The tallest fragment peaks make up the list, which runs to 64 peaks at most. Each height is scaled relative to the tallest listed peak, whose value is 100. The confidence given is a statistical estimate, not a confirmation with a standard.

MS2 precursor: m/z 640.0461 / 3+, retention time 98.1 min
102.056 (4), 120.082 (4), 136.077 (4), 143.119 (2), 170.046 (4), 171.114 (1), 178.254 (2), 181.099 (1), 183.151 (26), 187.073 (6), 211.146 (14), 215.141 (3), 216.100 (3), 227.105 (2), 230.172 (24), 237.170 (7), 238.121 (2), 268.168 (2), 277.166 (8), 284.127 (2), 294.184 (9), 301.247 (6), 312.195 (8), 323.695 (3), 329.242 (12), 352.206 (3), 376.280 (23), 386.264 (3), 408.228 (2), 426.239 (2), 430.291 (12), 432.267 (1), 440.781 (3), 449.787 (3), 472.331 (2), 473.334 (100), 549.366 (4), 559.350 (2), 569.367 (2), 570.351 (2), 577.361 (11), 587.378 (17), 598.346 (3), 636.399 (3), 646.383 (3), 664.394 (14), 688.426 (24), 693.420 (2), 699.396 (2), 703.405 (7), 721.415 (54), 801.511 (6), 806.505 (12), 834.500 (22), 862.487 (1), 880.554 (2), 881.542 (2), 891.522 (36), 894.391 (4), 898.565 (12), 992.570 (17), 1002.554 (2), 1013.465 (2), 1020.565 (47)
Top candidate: (tmt)-VTFSGLGEPLTNPK(tmt)
Confidence in the match: high
Modified residues: a TMT 6/10/11-plex tag on the N-terminus and a TMT 6/10/11-plex tag on K14 | Molecular formula: C82[13C]8H146N18[15N]2O25 | Calculated monoisotopic mass: 1917.0977 Da | Mass error: +9.8 ppm | Bonds covered: 13 of 13 | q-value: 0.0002 | From protein: Radical SAM domain protein (Dhaf_4175, B8FTU1) | Residues: 88-101 | Protein's organism: Desulfitobacterium hafniense
Assignments:
mz,ion
102.056,immonium E
120.082,immonium F
143.119,int. GL-CO
171.114,int. GL
183.151,int. PL-CO
187.073,int. GE
211.146,int. PL
215.141,int. LT
216.100,int. TN
227.105,int. EP
230.172,cleaved tag
237.170,y2++
284.127,int. GEP
294.184,int. PLT-H2O
301.247,a1
312.195,int. PLT
329.242,b1
376.280,y1
426.239,int. PLTN
430.291,b2
440.781,y6-H2O++
449.787,y6++
473.334,y2
549.366,a3
559.350,b3-H2O
569.367,y3-H2O
570.351,y3-NH3
577.361,b3
587.378,y3
636.399,a4
646.383,b4-H2O
664.394,b4
688.426,y4
693.420,a5
703.405,b5-H2O
721.415,b5
801.511,y5
806.505,a6
834.500,b6
880.554,y6-H2O
881.542,y6-NH3
891.522,b7
898.565,y6
992.570,a8
1002.554,b8-H2O
1020.565,b8

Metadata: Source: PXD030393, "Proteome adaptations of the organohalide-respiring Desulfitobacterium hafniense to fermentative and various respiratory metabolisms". Origin (species): Desulfitobacterium hafniense DCB-2. Sample conditions: strain: DCB-2; material: cells; extract: OFF-Gel peptide fraction; fraction: 07. Proteins were subjected to digestion with trypsin. The peptide ions were fragmented by HCD; the mass spectrometer was Orbitrap Fusion Lumos.